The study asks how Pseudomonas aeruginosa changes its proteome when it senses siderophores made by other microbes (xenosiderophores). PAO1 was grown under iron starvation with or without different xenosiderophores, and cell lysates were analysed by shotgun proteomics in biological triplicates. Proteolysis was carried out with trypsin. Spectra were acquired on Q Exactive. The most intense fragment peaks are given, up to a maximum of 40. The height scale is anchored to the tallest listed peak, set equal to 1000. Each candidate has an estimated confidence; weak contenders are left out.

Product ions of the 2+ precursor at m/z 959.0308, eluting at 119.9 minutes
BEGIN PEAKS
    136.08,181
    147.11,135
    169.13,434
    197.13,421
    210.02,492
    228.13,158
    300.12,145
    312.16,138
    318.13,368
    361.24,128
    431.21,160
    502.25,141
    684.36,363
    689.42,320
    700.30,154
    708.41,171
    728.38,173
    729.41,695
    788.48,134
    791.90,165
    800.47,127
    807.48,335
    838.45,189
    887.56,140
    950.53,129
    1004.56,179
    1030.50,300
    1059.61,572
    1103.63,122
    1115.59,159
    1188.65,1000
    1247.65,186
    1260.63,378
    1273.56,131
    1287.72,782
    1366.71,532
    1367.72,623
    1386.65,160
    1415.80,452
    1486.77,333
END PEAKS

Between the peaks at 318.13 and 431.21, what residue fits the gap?
The gap comes to 113.08. The residue that fits is leucine or isoleucine (L/I), residue mass 113.08.

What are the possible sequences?
TSELAKVEGDVVSLQTLK
Probability: 99%
Runners-up: n/a

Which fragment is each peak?
  1188.65 y11
  1287.72 y12
  729.41 b7
  1059.61 y10
  1415.80 y13
  318.13 b3
  689.42 y6
  1030.50 b10
  708.41 y13^2+
  431.21 b4
  300.12 b3-18
  502.25 b5
  887.56 y8
  147.11 y1
  788.48 y7
  950.53 parent-17^2+
  361.24 y3
  800.47 y15^2+

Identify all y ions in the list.
y1, y3, y6, y7, y8, y10, y11, y12, y13 and y15.

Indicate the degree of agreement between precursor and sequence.
The calculated value is m/z 959.0306, and the resulting error is +0.2 ppm.

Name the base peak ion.
Assignment for m/z 1188.65: y11, i.e. the last 11 residues (EGDVVSLQTLK), charge 1+.